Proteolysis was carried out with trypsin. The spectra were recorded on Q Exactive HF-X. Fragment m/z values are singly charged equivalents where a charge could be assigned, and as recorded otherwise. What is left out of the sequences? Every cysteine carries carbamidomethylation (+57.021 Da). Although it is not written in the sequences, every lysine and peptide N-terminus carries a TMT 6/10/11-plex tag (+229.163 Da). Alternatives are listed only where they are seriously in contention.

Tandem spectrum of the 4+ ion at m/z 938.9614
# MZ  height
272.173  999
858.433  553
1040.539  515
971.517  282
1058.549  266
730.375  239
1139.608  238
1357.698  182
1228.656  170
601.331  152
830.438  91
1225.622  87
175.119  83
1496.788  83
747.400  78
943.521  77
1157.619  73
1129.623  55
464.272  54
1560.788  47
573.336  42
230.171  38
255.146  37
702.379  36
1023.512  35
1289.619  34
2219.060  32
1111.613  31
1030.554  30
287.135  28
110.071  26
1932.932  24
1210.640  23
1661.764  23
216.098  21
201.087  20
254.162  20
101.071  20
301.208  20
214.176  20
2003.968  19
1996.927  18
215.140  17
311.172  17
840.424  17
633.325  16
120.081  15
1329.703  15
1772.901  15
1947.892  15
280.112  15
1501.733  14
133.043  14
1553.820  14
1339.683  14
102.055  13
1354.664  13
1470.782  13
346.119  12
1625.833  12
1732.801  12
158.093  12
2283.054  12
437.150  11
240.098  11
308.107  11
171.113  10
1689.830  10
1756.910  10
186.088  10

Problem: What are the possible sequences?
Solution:
1. AYHEQLSVAEITNACFEPANQM[Oxidation]VKCDPR, probability 99%

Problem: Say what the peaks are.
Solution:
y1 175.12
y2 272.17
y11 1560.79
y12 1689.83
y14 1996.93
y17 2283.05
b1 301.21
b2 464.27
b3 601.33
b4 730.38
b5 858.43
b6 971.52
b7 1058.55
b8 1157.62
b9 1228.66
b10 1357.70
b11 1470.78
b14 1756.91
y1-17 158.09
y2-18 254.16
y2-17 255.15
y11-64 1496.79
y12-64 1625.83
y13-64 1772.90
y14-64 1932.93
y15-64 2003.97
y17-64 2219.06
y20-18^2 1289.62
b5-18 840.42
b7-18 1040.54
b8-18 1139.61
b9-18 1210.64
b10-18 1339.68
b12-18 1553.82
b16-18^2 1023.51
a3 573.34
a4 702.38
a5 830.44
a6 943.52
a7 1030.55
a8 1129.62
a10 1329.70
internal-VA 171.11
internal-NA 186.09
internal-AE 201.09
internal-IT 215.14
internal-TN 216.10
internal-CF-28 280.11
internal-TNA 287.14
internal-CF 308.11
internal-NAC 346.12
internal-CFE 437.15
internal-KCD 633.33
Q immonium 101.07
E immonium 102.06
H immonium 110.07
F immonium 120.08
C(cam) immonium 133.04
tag ion 230.17

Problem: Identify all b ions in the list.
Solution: b1, b2, b3, b4, b5, b6, b7, b8, b9, b10, b11 and b14.

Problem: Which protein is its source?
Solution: Tubulin alpha-1A chain (TUBA1A, Q71U36), residues 281 to 308; number of other genes with the same peptide: 4.

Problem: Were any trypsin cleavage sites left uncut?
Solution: Total missed: 1 (after K24).

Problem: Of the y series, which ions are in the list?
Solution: y1, y2, y11, y12, y14 and y17.